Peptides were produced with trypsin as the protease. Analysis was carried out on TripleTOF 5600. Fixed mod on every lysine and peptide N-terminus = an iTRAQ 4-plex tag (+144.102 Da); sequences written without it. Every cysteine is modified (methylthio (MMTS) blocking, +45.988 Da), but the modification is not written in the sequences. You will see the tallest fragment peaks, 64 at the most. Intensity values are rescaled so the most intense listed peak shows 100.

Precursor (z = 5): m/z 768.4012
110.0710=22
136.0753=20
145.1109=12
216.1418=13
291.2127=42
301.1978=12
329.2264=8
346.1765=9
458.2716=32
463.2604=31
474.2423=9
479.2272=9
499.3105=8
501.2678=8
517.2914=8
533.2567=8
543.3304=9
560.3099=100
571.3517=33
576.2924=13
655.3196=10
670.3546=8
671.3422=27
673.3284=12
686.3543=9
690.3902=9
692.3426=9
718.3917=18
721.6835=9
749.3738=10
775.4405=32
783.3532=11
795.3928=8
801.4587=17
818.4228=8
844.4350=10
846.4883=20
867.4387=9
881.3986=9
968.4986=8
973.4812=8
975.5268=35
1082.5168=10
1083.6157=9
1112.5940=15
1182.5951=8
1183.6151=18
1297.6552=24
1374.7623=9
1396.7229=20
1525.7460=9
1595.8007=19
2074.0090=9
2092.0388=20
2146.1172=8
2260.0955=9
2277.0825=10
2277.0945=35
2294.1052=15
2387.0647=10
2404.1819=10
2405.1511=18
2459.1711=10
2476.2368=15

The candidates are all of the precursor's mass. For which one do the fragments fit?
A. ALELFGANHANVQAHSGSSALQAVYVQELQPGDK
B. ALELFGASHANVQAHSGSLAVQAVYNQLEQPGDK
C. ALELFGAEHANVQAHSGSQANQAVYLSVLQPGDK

It's C: ALELFGAEHANVQAHSGSQANQAVYLSVLQPGDK.

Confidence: secure
Ion assignments:
  291.2127 y1
  463.2604 y3
  560.3099 y4
  801.4587 y6
  216.1418 b1
  329.2264 b2
  458.2716 b3
  571.3517 b4
  775.4405 b6
  846.4883 b7
  975.5268 b8
  1112.5940 b9
  1183.6151 b10
  1297.6552 b11
  1396.7229 b12
  1595.8007 b14
  655.3196 b18^3+
  2092.0388 b19
  721.6835 b20^3+
  2277.0945 b21
  2405.1511 b22
  2476.2368 b23
  670.3546 y5-18
  671.3422 y5-17
  1083.6157 y9-17
  973.4812 b18-18^2+
  2074.0090 b19-18
  2260.0955 b21-17
  2459.1711 b23-17
  110.0710 H immonium
  136.0753 Y immonium